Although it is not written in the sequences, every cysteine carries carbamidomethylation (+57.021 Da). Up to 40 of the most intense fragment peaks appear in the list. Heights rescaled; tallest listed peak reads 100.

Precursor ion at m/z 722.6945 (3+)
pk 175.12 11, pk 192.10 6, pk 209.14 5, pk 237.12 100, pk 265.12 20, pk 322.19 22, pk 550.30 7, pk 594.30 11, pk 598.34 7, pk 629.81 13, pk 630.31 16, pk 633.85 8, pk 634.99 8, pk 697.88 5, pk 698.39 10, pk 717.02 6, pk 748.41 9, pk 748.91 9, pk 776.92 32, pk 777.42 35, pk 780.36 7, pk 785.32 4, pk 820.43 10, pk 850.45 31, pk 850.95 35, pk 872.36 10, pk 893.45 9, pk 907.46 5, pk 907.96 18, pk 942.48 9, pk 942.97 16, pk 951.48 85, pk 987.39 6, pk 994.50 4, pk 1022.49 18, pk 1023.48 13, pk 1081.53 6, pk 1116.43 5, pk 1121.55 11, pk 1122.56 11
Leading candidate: TYSDFGTQAHTGQLQSIRR
Confidence in the match: firm, 99%
PTMs: none | Monoisotopic mass: 2165.0614 Da | Mass error: +0.1 ppm | Intensity explained: 67% | Bond coverage: 9 of 18 | From protein: Beta-crystallin A2 (Cryba2, Q9JJV1) | Location: 176-194 | Species: Mus musculus | Precursor neutral mass: 2165.062 Da | Residues whose order the peaks leave open: T1-Y2, H10-R18
Marked peaks:
pk 175.12 11 <y1+>, pk 192.10 6 <n/a>, pk 209.14 5 <n/a>, pk 237.12 100 <a2+>, pk 265.12 20 <b2+>, pk 322.19 22 <n/a>, pk 550.30 7 <n/a>, pk 594.30 11 <n/a>, pk 598.34 7 <y10++>, pk 629.81 13 <n/a>, pk 630.31 16 <n/a>, pk 633.85 8 <y11++>, pk 634.99 8 <n/a>, pk 697.88 5 <y12++>, pk 698.39 10 <n/a>, pk 717.02 6 <p-NH3+++>, pk 748.41 9 <y13++>, pk 748.91 9 <y13++ isotope>, pk 776.92 32 <y14++>, pk 777.42 35 <y14++ isotope>, pk 780.36 7 <n/a>, pk 785.32 4 <n/a>, pk 820.43 10 <n/a>, pk 850.45 31 <y15++>, pk 850.95 35 <y15++ isotope>, pk 872.36 10 <n/a>, pk 893.45 9 <n/a>, pk 907.46 5 <n/a>, pk 907.96 18 <y16++>, pk 942.48 9 <y17-H2O++>, pk 942.97 16 <y17-NH3++>, pk 951.48 85 <y17++>, pk 987.39 6 <n/a>, pk 994.50 4 <n/a>, pk 1022.49 18 <n/a>, pk 1023.48 13 <n/a>, pk 1081.53 6 <n/a>, pk 1116.43 5 <n/a>, pk 1121.55 11 <n/a>, pk 1122.56 11 <n/a>
Likely co-fragmented peptide: IAHVELADAGQYR (2+, m/z 721.87): 322.19 [b3+], 550.30 [b5+], 594.30 [y5+], 780.36 [y7+], 893.45 [y8+], 1022.49 [y9+], 1121.55 [y10+]

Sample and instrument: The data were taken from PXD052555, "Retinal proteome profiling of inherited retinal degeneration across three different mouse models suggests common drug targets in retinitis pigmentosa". The specimen is from Mus musculus. Protease used: trypsin. Setup: Q Exactive, HCD.